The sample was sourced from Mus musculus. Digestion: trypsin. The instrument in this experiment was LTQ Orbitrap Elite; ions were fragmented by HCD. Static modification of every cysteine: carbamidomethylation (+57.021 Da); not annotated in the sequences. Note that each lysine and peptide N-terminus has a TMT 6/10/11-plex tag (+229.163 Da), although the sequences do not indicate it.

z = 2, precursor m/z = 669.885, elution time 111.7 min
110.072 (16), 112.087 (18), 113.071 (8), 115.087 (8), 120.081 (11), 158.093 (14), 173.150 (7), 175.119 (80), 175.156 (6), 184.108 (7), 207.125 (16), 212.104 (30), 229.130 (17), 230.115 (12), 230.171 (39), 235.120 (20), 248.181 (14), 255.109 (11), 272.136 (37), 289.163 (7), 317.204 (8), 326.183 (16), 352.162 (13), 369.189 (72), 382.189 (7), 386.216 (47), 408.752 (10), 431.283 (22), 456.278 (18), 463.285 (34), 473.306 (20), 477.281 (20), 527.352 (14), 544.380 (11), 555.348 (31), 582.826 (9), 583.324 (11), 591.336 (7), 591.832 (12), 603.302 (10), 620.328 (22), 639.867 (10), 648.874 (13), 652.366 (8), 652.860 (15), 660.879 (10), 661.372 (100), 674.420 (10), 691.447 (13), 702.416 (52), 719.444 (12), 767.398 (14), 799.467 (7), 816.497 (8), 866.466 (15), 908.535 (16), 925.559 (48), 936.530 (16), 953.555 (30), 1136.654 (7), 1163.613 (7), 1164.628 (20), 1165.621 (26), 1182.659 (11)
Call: SRVFPHPNR
Posterior probability: 0.99
Next best: none
Molecular formula: C57[13C]4H96N19[15N]O14
Theoretical neutral mass: 1337.7519 Da
Matched intensity: 73%
Bond coverage: 8 of 8
Protein: Y-box-binding protein 3 (Ybx3, Q9JKB3)
Measured neutral mass: 1337.755 Da
Identified fragments:
- 175.119: y1
- 289.163: y2
- 386.216: y3
- 620.328: y5
- 767.398: y6
- 866.466: y7
- 317.204: b1
- 473.306: b2
- 719.444: b4
- 816.497: b5
- 408.752: b5(2+)
- 953.555: b6
- 477.281: b6(2+)
- 582.826: b8(2+)
- 158.093: y1-NH3
- 272.136: y2-NH3
- 369.189: y3-NH3
- 603.302: y5-NH3
- 456.278: b2-NH3
- 555.348: b3-NH3
- 702.416: b4-NH3
- 799.467: b5-NH3
- 936.530: b6-NH3
- 544.380: a3
- 691.447: a4
- 925.559: a6
- 660.879: precursor-H2O(2+)
- 661.372: precursor-NH3(2+)
- 184.108: internal PN-CO
- 207.125: internal PH-CO
- 212.104: internal PN
- 235.120: internal PH
- 382.189: internal FPH
- 110.072: immonium H
- 112.087: immonium R-NH3
- 120.081: immonium F
- 230.171: tag ion
- 583.324: b8(2+) iso1